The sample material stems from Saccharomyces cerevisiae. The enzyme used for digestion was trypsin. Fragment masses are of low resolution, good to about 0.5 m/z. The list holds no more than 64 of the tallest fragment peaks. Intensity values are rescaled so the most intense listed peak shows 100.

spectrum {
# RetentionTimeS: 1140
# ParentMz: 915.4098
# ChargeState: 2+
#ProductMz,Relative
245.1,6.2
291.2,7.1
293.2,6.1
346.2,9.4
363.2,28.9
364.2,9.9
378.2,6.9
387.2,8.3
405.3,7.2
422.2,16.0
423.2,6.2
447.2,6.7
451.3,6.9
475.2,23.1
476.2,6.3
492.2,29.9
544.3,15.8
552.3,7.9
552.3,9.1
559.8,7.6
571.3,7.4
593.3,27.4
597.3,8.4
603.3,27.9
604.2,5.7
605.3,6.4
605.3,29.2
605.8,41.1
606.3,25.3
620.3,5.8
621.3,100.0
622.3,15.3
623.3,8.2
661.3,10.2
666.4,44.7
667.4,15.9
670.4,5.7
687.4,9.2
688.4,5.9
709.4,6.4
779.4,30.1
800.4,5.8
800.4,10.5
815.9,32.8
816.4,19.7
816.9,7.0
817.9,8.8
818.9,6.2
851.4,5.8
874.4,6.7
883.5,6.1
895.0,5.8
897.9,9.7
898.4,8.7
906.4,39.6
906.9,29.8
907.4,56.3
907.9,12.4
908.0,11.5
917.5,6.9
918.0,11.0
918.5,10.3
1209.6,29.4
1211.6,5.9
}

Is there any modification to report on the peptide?
Reportable modification: yes; oxidation on M7.

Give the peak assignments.
- y3 +GSK, 291.2
- y4 +N, 405.3
- y5 +F, 552.3
- y6 +N, 666.4
- y7 +L, 779.4
- y10 +PM[Oxidation]W, 1209.6
- y10^2, 605.3
- y13^2 +YEE, 815.9
- y14^2 +A, 851.4
- b3 +QAY, 363.2
- b4 +E, 492.2
- b5 +E, 621.3
- y4-18, 387.2
- b3-17, 346.2
- b4-17, 475.2
- b5-18, 603.3
- a5, 593.3
- precursor-18^2, 906.4
- b3 isotope, 364.2
- b4-17 isotope, 476.2
- b5 isotope, 622.3
- y6 isotope, 667.4

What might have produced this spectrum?
- QAYEEPM[Oxidation]WLNFNGSK (99%)

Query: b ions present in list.
b3, b4 and b5.

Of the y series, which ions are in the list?
y3, y4, y5, y6, y7, y10, y13 and y14.